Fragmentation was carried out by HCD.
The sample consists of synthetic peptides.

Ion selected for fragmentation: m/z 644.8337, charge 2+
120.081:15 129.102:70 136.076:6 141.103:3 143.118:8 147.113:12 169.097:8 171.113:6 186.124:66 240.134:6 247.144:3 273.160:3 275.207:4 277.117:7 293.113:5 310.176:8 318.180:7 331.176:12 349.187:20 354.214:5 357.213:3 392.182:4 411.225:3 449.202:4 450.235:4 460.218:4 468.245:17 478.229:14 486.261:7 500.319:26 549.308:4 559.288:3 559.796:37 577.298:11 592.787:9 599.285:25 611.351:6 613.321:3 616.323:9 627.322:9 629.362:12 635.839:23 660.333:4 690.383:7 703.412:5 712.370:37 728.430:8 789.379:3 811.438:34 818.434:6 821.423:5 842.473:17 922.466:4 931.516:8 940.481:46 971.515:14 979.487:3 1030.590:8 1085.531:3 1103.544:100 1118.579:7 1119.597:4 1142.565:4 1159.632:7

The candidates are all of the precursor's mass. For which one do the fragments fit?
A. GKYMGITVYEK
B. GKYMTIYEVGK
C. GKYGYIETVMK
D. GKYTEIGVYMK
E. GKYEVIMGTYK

Answer E: GKYEVIMGTYK.

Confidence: high
Ion assignments: y(9) at 1103.54, y(1)-H2O at 129.10, b(2) at 186.12, y(8) at 940.48, y(6) at 712.37, y(7) at 811.44, y(5) at 599.29, b(3) at 349.19, y(4) at 468.25, b(4) at 478.23, y(1) at 147.11, b(3)-H2O at 331.18, b(5) at 577.30, y(10)(2+) at 616.32, y(2) at 310.18, b(2)-NH3 at 169.10, b(6) at 690.38, imm Y at 136.08, int(YE) at 293.11, b(7) at 821.42, y(4)-H2O at 450.24, int(YEV) at 392.18, b(10) at 1142.57, b(4)-H2O at 460.22, y(8)-H2O at 922.47, y(3) at 411.23, y(9)-H2O at 1085.53, b(5)-H2O at 559.29, b(9) at 979.49
Probable co-eluting peptide: GLFENVEPQKK/2 at m/z 644.85, with b(2) at 171.11, y(2) at 275.21, b(3) at 318.18, y(4) at 500.32, y(5) at 629.36, b(6) at 660.33, y(6) at 728.43, b(7) at 789.38, y(7) at 842.47, y(8) at 971.52, y(9) at 1118.58